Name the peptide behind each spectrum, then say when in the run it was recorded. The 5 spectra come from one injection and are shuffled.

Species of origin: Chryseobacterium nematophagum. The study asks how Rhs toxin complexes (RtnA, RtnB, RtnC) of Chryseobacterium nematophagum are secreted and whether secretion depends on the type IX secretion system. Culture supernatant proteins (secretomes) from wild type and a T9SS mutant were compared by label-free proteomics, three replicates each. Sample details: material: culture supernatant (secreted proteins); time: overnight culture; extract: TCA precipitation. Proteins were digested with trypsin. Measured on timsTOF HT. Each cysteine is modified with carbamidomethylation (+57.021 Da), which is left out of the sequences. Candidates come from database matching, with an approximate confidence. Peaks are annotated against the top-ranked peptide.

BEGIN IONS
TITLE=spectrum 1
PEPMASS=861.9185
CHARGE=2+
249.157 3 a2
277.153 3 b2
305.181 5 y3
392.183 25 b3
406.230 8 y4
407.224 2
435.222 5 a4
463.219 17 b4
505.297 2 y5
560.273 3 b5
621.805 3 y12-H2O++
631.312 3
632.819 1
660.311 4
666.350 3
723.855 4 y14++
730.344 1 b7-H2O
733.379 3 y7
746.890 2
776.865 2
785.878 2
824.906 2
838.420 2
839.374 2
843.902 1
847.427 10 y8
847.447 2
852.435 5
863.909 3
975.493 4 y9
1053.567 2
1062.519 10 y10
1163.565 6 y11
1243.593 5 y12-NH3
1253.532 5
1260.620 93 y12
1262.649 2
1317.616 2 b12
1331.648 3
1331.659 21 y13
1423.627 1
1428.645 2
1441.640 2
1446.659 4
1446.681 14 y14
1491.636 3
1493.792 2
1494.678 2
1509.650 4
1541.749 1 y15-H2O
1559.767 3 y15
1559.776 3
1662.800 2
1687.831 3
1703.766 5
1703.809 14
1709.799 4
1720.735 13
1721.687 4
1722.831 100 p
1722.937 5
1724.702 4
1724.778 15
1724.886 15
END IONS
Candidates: {"YLDAPTSQNNNVTTGK": "secure"}
RT (min): 25.2

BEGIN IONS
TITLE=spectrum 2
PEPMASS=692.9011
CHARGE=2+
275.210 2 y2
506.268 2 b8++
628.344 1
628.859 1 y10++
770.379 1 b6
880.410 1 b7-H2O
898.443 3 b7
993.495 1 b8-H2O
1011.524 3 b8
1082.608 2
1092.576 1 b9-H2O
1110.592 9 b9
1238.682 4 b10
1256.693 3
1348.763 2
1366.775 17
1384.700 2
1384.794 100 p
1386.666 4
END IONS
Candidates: {"QLNEREQLVKK": "secure"}
RT (min): 18.7

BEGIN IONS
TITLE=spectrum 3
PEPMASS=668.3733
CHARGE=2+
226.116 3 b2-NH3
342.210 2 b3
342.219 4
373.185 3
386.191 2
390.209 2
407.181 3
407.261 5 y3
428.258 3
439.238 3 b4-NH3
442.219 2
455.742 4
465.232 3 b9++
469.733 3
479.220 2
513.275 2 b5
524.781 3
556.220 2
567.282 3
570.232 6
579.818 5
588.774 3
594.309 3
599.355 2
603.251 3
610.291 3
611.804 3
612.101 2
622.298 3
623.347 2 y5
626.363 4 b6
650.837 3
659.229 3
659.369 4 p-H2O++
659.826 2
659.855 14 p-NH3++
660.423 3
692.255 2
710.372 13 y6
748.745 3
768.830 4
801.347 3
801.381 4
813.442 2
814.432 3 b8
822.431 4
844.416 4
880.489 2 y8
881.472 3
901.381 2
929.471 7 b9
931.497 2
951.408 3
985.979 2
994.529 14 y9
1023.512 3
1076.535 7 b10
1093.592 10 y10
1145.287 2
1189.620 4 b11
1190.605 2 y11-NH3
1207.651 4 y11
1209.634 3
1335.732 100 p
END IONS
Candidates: {"KNVNGISTDFIK": "secure"}
RT (min): 31.5

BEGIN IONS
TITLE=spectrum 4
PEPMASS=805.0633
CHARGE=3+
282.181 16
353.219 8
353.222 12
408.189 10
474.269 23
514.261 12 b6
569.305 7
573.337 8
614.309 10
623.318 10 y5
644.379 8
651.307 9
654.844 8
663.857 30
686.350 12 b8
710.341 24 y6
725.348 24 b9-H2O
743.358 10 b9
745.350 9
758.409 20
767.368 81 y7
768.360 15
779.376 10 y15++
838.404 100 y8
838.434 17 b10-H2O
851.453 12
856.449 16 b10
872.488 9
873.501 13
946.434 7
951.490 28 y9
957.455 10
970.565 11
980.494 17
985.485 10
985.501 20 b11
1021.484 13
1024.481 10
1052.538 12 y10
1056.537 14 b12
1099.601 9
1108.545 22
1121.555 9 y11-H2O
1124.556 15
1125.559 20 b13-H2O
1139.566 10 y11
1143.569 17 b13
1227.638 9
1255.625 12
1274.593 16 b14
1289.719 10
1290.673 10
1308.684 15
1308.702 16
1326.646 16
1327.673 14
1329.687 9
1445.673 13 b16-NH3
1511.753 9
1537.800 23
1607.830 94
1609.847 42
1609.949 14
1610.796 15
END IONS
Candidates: {"QLGGSATAGLEASMSTLAGSFDSVR": "secure"}
RT (min): 58.6

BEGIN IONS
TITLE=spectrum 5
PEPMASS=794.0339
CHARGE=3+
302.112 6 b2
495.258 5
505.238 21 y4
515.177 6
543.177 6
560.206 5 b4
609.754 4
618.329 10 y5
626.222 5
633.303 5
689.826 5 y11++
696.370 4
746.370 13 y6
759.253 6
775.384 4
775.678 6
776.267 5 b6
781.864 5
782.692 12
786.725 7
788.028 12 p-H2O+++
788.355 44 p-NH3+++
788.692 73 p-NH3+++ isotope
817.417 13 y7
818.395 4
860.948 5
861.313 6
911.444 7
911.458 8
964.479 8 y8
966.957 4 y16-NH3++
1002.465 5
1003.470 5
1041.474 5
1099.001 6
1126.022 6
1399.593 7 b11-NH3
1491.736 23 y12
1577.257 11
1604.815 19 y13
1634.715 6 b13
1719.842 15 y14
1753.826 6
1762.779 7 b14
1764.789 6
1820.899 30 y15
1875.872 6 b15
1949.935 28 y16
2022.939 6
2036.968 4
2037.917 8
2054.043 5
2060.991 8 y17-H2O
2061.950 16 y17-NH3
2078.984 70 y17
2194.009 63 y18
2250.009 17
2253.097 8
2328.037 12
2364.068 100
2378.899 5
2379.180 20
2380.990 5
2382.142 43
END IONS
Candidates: {"WDEETDIINHYFAQISENR": "secure"}
RT (min): 54.8